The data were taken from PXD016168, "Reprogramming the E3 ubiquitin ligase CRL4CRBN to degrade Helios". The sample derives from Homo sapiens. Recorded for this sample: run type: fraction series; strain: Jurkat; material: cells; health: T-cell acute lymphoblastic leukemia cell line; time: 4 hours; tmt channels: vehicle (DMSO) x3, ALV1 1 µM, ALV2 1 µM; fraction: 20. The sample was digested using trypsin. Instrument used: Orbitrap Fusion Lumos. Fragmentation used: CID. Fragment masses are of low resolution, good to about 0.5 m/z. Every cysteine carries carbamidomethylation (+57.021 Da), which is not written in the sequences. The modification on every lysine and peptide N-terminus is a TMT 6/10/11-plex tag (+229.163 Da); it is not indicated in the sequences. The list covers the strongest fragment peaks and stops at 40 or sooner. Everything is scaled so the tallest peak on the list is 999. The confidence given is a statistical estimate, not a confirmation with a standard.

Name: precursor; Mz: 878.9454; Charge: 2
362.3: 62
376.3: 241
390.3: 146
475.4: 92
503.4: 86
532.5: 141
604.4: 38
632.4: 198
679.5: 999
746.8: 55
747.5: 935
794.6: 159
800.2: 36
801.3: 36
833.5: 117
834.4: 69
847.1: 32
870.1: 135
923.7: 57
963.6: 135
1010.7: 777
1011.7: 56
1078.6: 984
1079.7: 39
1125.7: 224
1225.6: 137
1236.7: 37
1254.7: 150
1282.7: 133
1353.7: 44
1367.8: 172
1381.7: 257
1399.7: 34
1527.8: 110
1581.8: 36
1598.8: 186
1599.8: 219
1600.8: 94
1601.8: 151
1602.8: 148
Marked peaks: 376.3 is y(1) +K | 532.5 is y(3) +GV | 679.5 is y(4) +F | 794.6 is y(5) +D | 923.7 is y(6) +E | 1010.7 is y(7) +S | 1125.7 is y(8) +D | 1254.7 is y(9) +E | 1367.8 is y(10) +L | 390.3 is b(1) +C | 503.4 is b(2) +L | 632.4 is b(3) +E | 747.5 is b(4) +D | 834.4 is b(5) +S | 963.6 is b(6) +E | 1078.6 is b(7) +D | 1225.6 is b(8) +F | 1282.7 is b(9) +G | 1381.7 is b(10) +V | 1236.7 is y(9)-H2O | 362.3 is a(1) | 604.4 is a(3) | 1353.7 is a(10) | 475.4 is y(2) or a(2) | 870.1 is prec-H2O++ | 1011.7 is y(7) iso1 | 1079.7 is b(7) iso1
Peptide call: CLEDSEDFGVK
Reliability: 99%
Mods: only the fixed ones; Chemical formula: C70[13C]8H123N15[15N]2O26S; Calculated mass: 1755.8755 Da; Precursor error: +0.4 ppm; Matched intensity: 84%; Cleavages seen: 10 of 10; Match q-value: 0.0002; Protein: Ankyrin repeat domain-containing protein 10 (ANKRD10, Q9NXR5); Location: 215-225; Observed mass: 1755.876 Da; Order not shown by the fragments: none